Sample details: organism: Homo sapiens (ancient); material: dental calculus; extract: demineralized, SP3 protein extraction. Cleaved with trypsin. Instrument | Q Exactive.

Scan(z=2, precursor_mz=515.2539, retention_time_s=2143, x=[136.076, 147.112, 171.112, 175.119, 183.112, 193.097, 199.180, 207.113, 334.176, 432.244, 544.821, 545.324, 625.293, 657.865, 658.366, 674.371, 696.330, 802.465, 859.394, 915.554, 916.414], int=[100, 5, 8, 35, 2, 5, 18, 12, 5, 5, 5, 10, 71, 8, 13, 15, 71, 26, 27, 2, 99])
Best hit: IGYAGYTER, near certain, 99%
Mods: none | Monoisotopic mass: 1028.4927 Da | Precursor error: +0.5 ppm | Intensity explained: 77% | Backbone bonds with an ion: 5 of 8 | Measured neutral mass: 1028.493 Da
Labelled peaks:
136.08  Imm-Y
171.11  b2
175.12  y1
334.18  b3
625.29  b6
696.33  y6
859.39  y7
916.41  y8